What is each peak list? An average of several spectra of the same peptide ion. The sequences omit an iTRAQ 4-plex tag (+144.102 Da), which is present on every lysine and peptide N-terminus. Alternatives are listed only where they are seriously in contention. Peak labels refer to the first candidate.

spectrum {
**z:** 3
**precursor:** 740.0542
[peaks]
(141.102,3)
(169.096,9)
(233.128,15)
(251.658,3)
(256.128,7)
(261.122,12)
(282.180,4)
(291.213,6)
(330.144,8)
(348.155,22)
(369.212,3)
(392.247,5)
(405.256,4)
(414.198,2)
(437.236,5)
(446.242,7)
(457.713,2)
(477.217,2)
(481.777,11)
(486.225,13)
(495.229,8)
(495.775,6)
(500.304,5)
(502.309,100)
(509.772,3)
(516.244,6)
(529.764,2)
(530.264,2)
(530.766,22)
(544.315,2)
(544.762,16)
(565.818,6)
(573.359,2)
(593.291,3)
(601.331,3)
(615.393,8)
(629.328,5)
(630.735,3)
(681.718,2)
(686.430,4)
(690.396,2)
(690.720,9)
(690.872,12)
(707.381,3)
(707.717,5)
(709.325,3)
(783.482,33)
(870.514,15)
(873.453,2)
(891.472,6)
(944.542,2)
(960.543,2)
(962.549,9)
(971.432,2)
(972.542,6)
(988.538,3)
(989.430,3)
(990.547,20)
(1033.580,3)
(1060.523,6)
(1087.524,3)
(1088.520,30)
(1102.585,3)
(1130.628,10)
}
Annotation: 291.213 y(1) +K, 405.256 y(2) +N, 502.309 y(3) +P, 251.658 y(3)²⁺, 615.393 y(4) +I, 686.430 y(5) +A, 783.482 y(6) +P, 392.247 y(6)²⁺, 870.514 y(7) +S, 1033.580 y(8) +Y, 1130.628 y(9) +P, 565.818 y(9)²⁺, 495.229 b(7)²⁺, 1088.520 b(8) +V, 544.762 b(8)²⁺, 593.291 b(9)²⁺ +P, 573.359 b(3)-H2O, 414.198 b(5)-H2O²⁺, 457.713 b(6)-H2O²⁺, 891.472 b(7)-H3PO4, 971.432 b(7)-H2O, 446.242 b(7)-H3PO4²⁺, 486.225 b(7)-H2O²⁺, 990.547 b(8)-H3PO4, 495.775 b(8)-H3PO4²⁺, 709.325 b(11)-H2O²⁺, 1060.523 a(8), 141.102 internal PA-CO, 169.096 internal PA, 233.128 internal PY-CO, 256.128 internal SPA, 261.122 internal PY, 282.180 internal PAI, 330.144 internal PYS-H2O, 348.155 internal PYS, 369.212 internal SPAI, 516.244 internal PYSPA, 629.328 internal PYSPAI
Possible sequences:
1. KSSSS[Phospho]SGVPYSPAIPNK (0.35)
2. KSS[Phospho]SSSGVPYSPAIPNK (0.20)
3. KSSS[Phospho]SSGVPYSPAIPNK (0.20)
4. KSSSSS[Phospho]GVPYSPAIPNK (0.15)
Protein match: Exocyst complex component 7 (Exoc7, O35250)
Protein positions: 240-256
Organism: Mus musculus

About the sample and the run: organism=Mus musculus. The fragmentation method was HCD.